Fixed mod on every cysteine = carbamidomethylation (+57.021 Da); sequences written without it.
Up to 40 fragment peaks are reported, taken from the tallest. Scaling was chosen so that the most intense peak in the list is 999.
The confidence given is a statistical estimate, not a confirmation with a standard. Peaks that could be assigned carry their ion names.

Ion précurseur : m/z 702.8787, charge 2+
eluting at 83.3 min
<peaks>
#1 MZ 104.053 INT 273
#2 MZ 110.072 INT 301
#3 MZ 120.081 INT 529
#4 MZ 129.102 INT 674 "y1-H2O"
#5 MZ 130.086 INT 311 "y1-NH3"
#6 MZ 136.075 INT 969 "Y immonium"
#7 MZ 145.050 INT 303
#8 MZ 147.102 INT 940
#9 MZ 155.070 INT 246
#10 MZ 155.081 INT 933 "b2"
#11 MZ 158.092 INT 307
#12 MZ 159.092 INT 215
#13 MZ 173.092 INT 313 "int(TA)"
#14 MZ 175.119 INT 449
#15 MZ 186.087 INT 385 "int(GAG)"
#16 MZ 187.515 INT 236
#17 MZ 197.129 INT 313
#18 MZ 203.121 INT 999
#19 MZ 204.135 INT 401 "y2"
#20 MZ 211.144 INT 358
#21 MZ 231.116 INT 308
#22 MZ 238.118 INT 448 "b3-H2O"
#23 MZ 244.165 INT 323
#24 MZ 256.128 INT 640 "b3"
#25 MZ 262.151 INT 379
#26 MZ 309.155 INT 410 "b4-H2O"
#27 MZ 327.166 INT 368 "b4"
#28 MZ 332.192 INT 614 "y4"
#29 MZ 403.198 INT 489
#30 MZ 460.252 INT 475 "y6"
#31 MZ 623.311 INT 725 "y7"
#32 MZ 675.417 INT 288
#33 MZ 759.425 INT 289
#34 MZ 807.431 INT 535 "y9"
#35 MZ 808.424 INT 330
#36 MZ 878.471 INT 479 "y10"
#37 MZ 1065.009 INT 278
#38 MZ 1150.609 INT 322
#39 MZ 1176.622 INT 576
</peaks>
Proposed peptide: PGTASLAAIYGAGAGK - 99%
Mods: none
Formula: C62H101N17O20
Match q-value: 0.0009
Measured neutral mass: 1403.743 Da
Residues whose order the peaks leave open: P1-G2, S5-L6, A8-I9, G11-A12, G13-A14, G15-K16

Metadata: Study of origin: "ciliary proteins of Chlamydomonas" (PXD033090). Taxonomy: Chlamydomonas reinhardtii. Sample conditions: strain: 21gr (CC-1690, mt+); genotype: wild type; material: cilia. Peptides were generated by digestion with trypsin. Mass spectrometer: Q Exactive HF. Fragmentation method: HCD.